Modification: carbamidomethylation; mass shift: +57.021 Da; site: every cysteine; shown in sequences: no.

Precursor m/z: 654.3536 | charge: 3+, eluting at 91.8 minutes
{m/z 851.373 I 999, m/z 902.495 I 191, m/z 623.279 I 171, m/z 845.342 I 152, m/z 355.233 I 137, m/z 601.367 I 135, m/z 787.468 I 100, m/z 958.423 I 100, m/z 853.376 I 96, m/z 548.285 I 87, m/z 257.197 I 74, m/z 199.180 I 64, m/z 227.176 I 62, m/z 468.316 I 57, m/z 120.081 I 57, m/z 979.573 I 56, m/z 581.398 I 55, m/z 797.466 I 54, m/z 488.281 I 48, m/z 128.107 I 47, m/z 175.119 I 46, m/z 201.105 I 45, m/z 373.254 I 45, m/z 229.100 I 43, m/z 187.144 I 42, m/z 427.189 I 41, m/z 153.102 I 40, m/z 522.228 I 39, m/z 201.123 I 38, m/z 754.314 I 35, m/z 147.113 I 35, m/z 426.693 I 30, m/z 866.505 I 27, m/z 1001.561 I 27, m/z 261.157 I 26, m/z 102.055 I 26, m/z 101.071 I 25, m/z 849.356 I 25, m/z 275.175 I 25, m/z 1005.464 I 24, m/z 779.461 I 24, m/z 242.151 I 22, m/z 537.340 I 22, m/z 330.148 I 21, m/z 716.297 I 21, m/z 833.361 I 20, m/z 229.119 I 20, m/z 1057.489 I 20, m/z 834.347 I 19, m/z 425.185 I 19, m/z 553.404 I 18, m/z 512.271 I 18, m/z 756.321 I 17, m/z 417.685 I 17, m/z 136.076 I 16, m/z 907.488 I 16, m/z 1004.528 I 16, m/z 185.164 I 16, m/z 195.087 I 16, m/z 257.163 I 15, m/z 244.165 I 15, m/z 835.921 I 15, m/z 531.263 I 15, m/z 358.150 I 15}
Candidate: ILQLLTDLSIPMTCTNK (near certain)
Molecular formula: C85H149N21O27S2
Calculated monoisotopic mass: 1960.0373 Da
Precursor mass error: +0.8 ppm
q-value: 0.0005
Source protein: MIP05510p (CG12973, Q9VP43)
Location: 1441-1457
Residues the ladder does not order: T6-D7, L8-I10, C14-T15
Fragment annotation:
{m/z 851.373 I 999 [y7], m/z 902.495 I 191 [unassigned], m/z 623.279 I 171 [y5], m/z 845.342 I 152 [unassigned], m/z 355.233 I 137 [b3], m/z 601.367 I 135 [unassigned], m/z 787.468 I 100 [unassigned], m/z 958.423 I 100 [unassigned], m/z 853.376 I 96 [unassigned], m/z 548.285 I 87 [unassigned], m/z 257.197 I 74 [unassigned], m/z 199.180 I 64 [a2], m/z 227.176 I 62 [b2], m/z 468.316 I 57 [b4], m/z 120.081 I 57 [unassigned], m/z 979.573 I 56 [b9-H2O], m/z 581.398 I 55 [b5], m/z 797.466 I 54 [b7], m/z 488.281 I 48 [unassigned], m/z 128.107 I 47 [unassigned], m/z 175.119 I 46 [unassigned], m/z 201.105 I 45 [int PM-CO], m/z 373.254 I 45 [unassigned], m/z 229.100 I 43 [int PM], m/z 187.144 I 42 [unassigned], m/z 427.189 I 41 [unassigned], m/z 153.102 I 40 [unassigned], m/z 522.228 I 39 [y4], m/z 201.123 I 38 [int LS], m/z 754.314 I 35 [y6], m/z 147.113 I 35 [y1], m/z 426.693 I 30 [unassigned], m/z 866.505 I 27 [unassigned], m/z 1001.561 I 27 [unassigned], m/z 261.157 I 26 [y2], m/z 102.055 I 26 [unassigned], m/z 101.071 I 25 [imm(Q)], m/z 849.356 I 25 [unassigned], m/z 275.175 I 25 [unassigned], m/z 1005.464 I 24 [unassigned], m/z 779.461 I 24 [b7-H2O], m/z 242.151 I 22 [int LQ], m/z 537.340 I 22 [unassigned], m/z 330.148 I 21 [int PMT], m/z 716.297 I 21 [unassigned], m/z 833.361 I 20 [y7-H2O], m/z 229.119 I 20 [int DL], m/z 1057.489 I 20 [unassigned], m/z 834.347 I 19 [y7-NH3], m/z 425.185 I 19 [unassigned], m/z 553.404 I 18 [a5], m/z 512.271 I 18 [unassigned], m/z 756.321 I 17 [unassigned], m/z 417.685 I 17 [y7-NH3 2+], m/z 136.076 I 16 [unassigned], m/z 907.488 I 16 [unassigned], m/z 1004.528 I 16 [unassigned], m/z 185.164 I 16 [unassigned], m/z 195.087 I 16 [unassigned], m/z 257.163 I 15 [unassigned], m/z 244.165 I 15 [unassigned], m/z 835.921 I 15 [unassigned], m/z 531.263 I 15 [unassigned], m/z 358.150 I 15 [unassigned]}

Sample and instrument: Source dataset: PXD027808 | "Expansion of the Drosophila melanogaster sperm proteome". organism=Drosophila melanogaster. Sample details: strain: w1118; material: sperm from seminal vesicles; time: 7 days old; medium: cornmeal medium. Protease for the digest: trypsin. These spectra were measured on Q Exactive.